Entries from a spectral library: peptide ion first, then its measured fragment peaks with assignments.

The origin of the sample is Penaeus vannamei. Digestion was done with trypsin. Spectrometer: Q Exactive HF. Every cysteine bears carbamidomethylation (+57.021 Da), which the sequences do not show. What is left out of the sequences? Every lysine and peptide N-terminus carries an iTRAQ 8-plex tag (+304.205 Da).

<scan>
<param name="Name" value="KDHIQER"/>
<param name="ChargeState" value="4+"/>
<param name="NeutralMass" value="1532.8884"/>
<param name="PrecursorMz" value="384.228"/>
<Mz>797.392 710.436 708.440 682.362 634.349 615.349 548.331 545.303 495.300 486.297 481.302 458.596 458.260 454.256 452.591 451.312 433.297 432.219 426.771 426.270 415.194 414.207 398.167 397.182 390.777 379.974 379.724 377.771 369.257 368.760 358.898 346.708 341.684 330.535 324.531 321.204 320.868 319.186 315.201 305.209 304.161 273.154 258.108 242.150 236.066 225.097 223.155 219.598 219.575 219.192 201.181 175.119 163.110 163.097 161.110 161.089 159.103 158.092 153.109 145.111 145.100 143.099 112.087 110.071</Mz>
<rel>3.1 6.1 4.0 7.5 6.7 4.4 7.7 45.1 28.1 12.5 12.0 11.5 5.0 2.9 4.0 13.5 3.3 66.8 100.0 16.4 10.4 6.9 3.6 3.8 4.0 7.7 11.7 4.7 27.0 4.8 3.1 3.6 9.7 18.0 5.5 35.8 4.9 8.7 12.8 5.9 9.8 3.2 2.9 3.4 3.8 7.4 4.4 4.7 4.0 14.7 17.3 29.2 8.3 3.8 4.6 3.3 3.9 6.3 34.6 3.6 6.5 7.9 4.1 78.1</rel>
<ion>"y6" "" "" "y5" "" "" "" "y4" "b3++" "b3-H2O++" "" "" "" "" "" "" "" "y3" "b2++" "" "y3-NH3" "y3-H2O" "" "" "" "precursor-NH3++++" "precursor-H2O++++" "" "b1++" "" "" "" "y5++" "b3+++" "" "" "" "" "" "whole tag" "y2" "y4++" "internal-QE" "internal-IQ" "" "" "" "" "" "" "" "y1" "" "" "" "" "" "y1-NH3" "" "" "" "" "R-NH3 immonium" "H immonium"</ion>
</scan>
Probability correct: 99%